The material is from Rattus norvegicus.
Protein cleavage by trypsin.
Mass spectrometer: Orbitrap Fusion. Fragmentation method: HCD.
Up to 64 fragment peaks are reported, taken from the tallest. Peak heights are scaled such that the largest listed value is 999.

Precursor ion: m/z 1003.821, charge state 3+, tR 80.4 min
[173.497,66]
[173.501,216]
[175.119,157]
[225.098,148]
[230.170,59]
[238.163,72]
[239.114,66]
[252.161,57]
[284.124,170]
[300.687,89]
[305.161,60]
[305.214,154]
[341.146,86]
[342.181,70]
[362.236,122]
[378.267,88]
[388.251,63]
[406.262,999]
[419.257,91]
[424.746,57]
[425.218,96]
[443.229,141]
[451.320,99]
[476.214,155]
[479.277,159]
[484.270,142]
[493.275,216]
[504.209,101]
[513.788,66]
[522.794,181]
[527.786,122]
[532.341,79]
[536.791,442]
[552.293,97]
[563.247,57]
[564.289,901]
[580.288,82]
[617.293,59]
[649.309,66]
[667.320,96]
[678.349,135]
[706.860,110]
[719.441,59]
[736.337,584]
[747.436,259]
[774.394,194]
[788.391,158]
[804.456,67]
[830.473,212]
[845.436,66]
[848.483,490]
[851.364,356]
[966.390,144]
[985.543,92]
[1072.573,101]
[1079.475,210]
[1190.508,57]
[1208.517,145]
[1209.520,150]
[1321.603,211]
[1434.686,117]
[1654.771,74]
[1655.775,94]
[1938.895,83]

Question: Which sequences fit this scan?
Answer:
1. [+304.2071]-TPPFTHSPADGYILELDDGDGGQFR (99%)

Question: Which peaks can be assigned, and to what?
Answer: y1 (175.119) | int(HS) (225.098) | int(TH) (239.114) | int(PAD) (284.124) | y2-NH3 (305.161) | cleaved tag (305.214) | int(PADG) (341.146) | int(PPF) (342.181) | a1 (378.267) | b1 (406.262) | int(PPFT) (443.229) | b6-H2O^2 (484.270) | b6^2 (493.275) | int(PADGY) (504.209) | b7-H2O^2 (527.786) | b7^2 (536.791) | y5 (564.289) | int(PPFTH) (580.288) | int(PADGYI) (617.293) | int(PPFTHS) (667.320) | b10^2 (678.349) | b11^2 (706.860) | a4 (719.441) | y7 (736.337) | b4 (747.436) | b12^2 (788.391) | b5-H2O (830.473) | b5 (848.483) | y8 (851.364) | y9 (966.390) | b6 (985.543) | b7 (1072.573) | y10 (1079.475) | y11-H2O (1190.508) | y11 (1208.517) | y11 iso1 (1209.520) | y12 (1321.603) | y13 (1434.686) | y15 (1654.771) | y15 iso1 (1655.775)

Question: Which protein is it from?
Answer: Tripartite motif-containing 67 (Trim67, D3ZTX1), residues 525 to 549; it is shared, with other genes numbering 1.

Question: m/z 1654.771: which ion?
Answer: The ion observed at m/z 1654.771 is y15. It represents the last 15 residues (GYILELDDGDGGQFR), charge 1+.

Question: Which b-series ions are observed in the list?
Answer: b1, b4, b5, b6, b7, b10, b11 and b12.